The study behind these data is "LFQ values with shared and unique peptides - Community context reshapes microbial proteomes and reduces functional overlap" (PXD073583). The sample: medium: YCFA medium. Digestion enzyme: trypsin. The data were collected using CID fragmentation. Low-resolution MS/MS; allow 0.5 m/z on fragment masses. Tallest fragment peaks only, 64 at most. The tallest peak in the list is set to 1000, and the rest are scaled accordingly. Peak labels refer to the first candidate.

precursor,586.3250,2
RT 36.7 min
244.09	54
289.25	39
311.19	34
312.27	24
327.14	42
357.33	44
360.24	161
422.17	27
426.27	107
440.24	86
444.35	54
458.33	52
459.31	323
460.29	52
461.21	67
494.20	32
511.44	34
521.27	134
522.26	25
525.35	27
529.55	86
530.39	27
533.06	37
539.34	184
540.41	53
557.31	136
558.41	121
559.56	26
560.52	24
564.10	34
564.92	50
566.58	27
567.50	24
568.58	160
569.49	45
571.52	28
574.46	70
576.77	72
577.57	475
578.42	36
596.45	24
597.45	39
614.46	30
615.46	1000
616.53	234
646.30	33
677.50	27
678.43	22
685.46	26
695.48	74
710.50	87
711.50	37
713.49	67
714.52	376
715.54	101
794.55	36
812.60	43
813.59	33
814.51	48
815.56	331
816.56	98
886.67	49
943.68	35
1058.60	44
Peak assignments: y2 +NR at 289.25, y3 +A at 360.24, y4 +V at 459.31, y5 +V at 558.41, y6 +G at 615.46, y7 +V at 714.52, y8 +T at 815.56, y9 +A at 886.67, y10 +G at 943.68, y11 +N(deam) at 1058.60, b4 at 357.33, b5 +T at 458.33, b6 +V at 557.31, b7 +G at 614.46, b8 +V at 713.49, b9 +V at 812.60, b5-H2O at 440.24, b6-H2O at 539.34, b7-H2O at 596.45, b8-H2O at 695.48, b9-H2O at 794.55, a8 at 685.46, parent-H2O++ at 577.57, y4 M+1 at 460.29, y5 M+1 at 559.56, y6 M+1 at 616.53, y7 M+1 at 715.54, y8 M+1 at 816.56
Call: LN(deam)GATVGVVANR
Reliability: firm
Elemental formula: C49H86N16O17
Calculated mass: 1170.6357 Da
Backbone bonds with an ion: 10 of 11
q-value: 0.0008
Protein: Acetyl-CoA carboxylase, carboxyltransferase component (SAMN02745229_02303, A0A1M5ZIK5)
Position in protein: 275-286
Protein's organism: Butyrivibrio fibrisolvens